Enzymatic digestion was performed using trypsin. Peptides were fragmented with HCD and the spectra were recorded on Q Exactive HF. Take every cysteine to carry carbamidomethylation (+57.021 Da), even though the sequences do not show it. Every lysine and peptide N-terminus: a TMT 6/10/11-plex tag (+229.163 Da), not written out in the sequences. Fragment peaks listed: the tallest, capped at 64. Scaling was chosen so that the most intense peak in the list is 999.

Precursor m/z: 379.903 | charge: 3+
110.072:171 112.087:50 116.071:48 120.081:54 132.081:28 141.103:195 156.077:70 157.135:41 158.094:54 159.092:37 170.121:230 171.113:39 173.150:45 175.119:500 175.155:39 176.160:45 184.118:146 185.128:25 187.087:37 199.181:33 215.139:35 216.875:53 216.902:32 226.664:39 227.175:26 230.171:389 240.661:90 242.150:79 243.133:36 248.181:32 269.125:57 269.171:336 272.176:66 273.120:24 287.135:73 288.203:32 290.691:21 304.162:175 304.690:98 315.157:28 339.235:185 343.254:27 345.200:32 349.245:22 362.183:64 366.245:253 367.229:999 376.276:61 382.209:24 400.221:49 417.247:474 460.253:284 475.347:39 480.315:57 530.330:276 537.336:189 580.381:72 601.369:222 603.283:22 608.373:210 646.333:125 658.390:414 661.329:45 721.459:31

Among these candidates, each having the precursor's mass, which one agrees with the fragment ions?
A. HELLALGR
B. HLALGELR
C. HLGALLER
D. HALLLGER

Answer: C

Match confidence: firm
Peak assignments: 175.119 = y1, 304.162 = y2, 417.247 = y3, 530.330 = y4, 601.369 = y5, 658.390 = y6, 367.229 = b1, 184.118 = b1^2+, 480.315 = b2, 240.661 = b2^2+, 537.336 = b3, 269.171 = b3^2+, 608.373 = b4, 304.690 = b4^2+, 721.459 = b5, 158.094 = y1-NH3, 287.135 = y2-NH3, 400.221 = y3-NH3, 339.235 = a1, 580.381 = a4, 157.135 = internal AL-CO, 171.113 = internal LG, 185.128 = internal AL, 199.181 = internal LL-CO, 215.139 = internal LE-CO, 227.175 = internal LL, 242.150 = internal LGA, 243.133 = internal LE, 110.072 = Imm-H, 112.087 = Imm-R-NH3, 230.171 = whole tag